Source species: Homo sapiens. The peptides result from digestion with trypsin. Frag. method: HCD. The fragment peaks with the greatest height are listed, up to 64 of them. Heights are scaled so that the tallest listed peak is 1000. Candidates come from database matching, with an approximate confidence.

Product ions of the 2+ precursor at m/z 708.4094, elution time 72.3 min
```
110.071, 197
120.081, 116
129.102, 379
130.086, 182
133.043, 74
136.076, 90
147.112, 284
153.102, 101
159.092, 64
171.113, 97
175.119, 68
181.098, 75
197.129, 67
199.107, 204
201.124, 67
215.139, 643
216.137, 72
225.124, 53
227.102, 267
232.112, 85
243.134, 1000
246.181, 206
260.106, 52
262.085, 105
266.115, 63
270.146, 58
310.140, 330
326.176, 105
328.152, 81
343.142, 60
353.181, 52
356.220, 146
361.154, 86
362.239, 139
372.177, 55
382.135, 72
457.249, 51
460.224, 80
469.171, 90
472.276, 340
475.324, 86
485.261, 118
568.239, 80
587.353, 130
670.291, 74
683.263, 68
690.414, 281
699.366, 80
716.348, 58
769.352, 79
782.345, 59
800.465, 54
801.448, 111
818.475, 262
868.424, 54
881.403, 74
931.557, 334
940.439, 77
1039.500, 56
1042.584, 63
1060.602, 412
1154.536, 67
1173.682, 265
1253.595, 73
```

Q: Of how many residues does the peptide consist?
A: 12 residues.

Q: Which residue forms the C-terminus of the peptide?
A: K, lysine.

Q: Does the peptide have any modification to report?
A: None to report.

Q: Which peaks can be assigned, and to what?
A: 147.11: y1; 362.24: y3; 475.32: y4; 690.41: y6; 818.48: y7; 931.56: y8; 1060.60: y9; 1173.68: y10; 587.35: y10 2+; 243.13: b2; 356.22: b3; 485.26: b4; 129.10: y1-H2O; 130.09: y1-NH3; 800.47: y7-H2O; 801.45: y7-NH3; 1042.58: y9-H2O; 225.12: b2-H2O; 215.14: a2; 201.12: internal LS; 372.18: internal EIE

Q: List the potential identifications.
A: LEIELQSQLSKK
Confidence: firm

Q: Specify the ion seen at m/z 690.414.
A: m/z 690.414 represents y6, namely the last 6 residues (SQLSKK), charge 1+.

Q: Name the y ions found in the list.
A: y1, y3, y4, y6, y7, y8, y9 and y10.